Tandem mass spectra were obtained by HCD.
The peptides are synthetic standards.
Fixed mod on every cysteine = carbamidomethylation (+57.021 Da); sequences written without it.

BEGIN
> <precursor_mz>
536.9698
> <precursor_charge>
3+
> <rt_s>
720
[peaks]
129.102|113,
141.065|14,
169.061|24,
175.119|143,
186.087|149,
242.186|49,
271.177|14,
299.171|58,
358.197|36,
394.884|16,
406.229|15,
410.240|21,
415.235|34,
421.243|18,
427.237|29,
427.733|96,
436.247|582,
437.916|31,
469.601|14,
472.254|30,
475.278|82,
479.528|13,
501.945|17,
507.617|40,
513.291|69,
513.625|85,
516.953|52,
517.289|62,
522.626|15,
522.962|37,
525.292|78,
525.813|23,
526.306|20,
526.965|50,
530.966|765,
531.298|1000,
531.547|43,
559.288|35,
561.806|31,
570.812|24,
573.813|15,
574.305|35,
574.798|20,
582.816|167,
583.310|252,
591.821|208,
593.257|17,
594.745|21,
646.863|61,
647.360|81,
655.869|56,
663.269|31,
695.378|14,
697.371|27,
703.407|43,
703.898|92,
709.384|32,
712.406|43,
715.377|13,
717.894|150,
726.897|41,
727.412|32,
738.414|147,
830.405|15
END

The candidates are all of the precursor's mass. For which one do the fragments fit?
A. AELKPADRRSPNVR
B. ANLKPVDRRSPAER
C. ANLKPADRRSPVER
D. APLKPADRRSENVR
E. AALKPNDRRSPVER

ANLKPVDRRSPAER, labeled B.

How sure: near certain, 99%
Identified fragments: 531.298 precursor-NH3^3 | 530.966 precursor-H2O^3 | 436.247 y(7)^2 | 583.310 y(10)-NH3^2 | 591.821 y(10)^2 | 582.816 y(10)-H2O^2 | 717.894 b(13)^2 | 186.087 b(2) | 738.414 b(7) | 175.119 y(1) | 427.733 y(7)-NH3^2 | 703.898 y(12)-NH3^2 | 513.625 y(13)^3 M+1 | 475.278 y(12)^3 | 647.360 y(11)-NH3^2 | 513.291 y(13)^3 | 646.863 y(11)-H2O^2 | 299.171 b(3) | 655.869 y(11)^2 | 242.186 internal-LK | 712.406 y(12)^2 | 703.407 y(12)-H2O^2 | 358.197 y(6)^2 | 559.288 y(5) | 709.384 b(13)-NH3^2 | 472.254 y(4) | 427.237 y(7)-H2O^2 | 697.371 y(6)-H2O | 169.061 b(2)-NH3 | 525.813 b(9)^2 | 410.240 b(4)-NH3 | 271.177 a(3)